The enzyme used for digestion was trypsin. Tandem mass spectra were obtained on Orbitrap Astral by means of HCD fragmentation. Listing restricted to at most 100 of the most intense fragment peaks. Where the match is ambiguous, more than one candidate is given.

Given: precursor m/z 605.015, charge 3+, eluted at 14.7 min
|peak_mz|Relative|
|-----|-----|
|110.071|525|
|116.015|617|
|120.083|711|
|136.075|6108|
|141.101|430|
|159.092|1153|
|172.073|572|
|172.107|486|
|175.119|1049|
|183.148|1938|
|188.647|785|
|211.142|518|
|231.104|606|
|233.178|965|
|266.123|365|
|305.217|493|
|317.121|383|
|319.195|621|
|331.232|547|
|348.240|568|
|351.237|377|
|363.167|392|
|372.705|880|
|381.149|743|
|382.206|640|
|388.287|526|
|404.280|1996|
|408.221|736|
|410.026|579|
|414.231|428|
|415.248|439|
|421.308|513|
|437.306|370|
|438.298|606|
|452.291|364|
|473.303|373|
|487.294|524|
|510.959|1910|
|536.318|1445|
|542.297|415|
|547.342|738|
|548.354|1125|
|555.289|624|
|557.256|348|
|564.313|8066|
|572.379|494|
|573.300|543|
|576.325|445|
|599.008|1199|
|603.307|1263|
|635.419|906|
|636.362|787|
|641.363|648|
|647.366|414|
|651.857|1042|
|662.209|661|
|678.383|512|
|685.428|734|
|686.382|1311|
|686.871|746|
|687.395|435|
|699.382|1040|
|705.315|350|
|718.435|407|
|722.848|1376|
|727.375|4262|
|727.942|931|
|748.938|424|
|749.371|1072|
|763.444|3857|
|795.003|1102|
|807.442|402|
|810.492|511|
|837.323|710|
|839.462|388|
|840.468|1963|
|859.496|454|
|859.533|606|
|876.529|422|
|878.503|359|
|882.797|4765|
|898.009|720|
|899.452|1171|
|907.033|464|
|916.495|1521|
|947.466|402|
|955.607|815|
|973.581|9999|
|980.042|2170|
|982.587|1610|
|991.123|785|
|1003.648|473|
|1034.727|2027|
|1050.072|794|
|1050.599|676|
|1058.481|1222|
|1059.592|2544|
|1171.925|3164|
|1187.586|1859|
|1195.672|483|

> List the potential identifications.
(+304.21)-VC(+57.02)YLPLNTFLLR
How sure: almost certain

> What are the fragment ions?
973.581 (y8) | 564.313 (b2) | 136.075 (immonium Y) | 727.375 (b3) | 763.444 (y6) | 404.280 (b1) | 536.318 (a2) | 686.382 (int PLNTFL) | 599.008 (precursor-H2O^3+) | 548.354 (y4) | 175.119 (y1) | 699.382 (a3) | 1050.599 (b6) | 573.300 (int PLNTF) | 487.294 (y8^2+) | 305.217 (whole tag) | 859.496 (y7-NH3) | 876.529 (y7) | 363.167 (int NTF)

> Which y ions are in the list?
y1, y4, y6, y7 and y8.